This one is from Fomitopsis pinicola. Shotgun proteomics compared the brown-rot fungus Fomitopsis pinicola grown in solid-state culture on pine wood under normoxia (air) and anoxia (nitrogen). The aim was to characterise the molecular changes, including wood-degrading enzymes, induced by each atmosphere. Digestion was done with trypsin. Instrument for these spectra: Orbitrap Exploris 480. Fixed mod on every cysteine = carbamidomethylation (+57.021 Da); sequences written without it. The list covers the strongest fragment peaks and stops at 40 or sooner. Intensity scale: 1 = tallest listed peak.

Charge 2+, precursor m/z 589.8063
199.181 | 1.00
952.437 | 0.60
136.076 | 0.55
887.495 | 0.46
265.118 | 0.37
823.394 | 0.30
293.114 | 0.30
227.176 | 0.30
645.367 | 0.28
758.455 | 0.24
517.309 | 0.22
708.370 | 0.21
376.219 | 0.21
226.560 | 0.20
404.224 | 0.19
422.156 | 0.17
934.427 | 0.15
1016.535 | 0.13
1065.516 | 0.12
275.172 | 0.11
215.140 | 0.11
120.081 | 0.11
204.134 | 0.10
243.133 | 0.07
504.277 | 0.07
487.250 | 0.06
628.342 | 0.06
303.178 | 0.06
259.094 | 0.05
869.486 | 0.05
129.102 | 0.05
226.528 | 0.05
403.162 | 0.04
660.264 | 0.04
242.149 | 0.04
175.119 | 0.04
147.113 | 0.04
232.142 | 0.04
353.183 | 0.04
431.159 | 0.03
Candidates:
1) LLEDGFQTAGK (99%)
PTMs: none
Chemical formula: C52H83N13O18
Mass error: +0.1 ppm
Labelled peaks: imm F 120.081; y1-H2O 129.102; y1 147.113; a2 199.181; y2 204.134; int. LE-CO 215.140; b2 227.176; int. LE 243.133; y3 275.172; y4 376.219; y5-NH3 487.250; y5 504.277; y7 708.370; y8 823.394; y9-H2O 934.427; y9 952.437; y10 1065.516
Likely also present: YEELQITAGR, charge 2, m/z 590.30; its peaks: y1 175.119; y2 232.142; b2 293.114; y3 303.178; y4 404.224; b3 422.156; y5 517.309; y6 645.367; y7 758.455; y8 887.495; y9 1016.535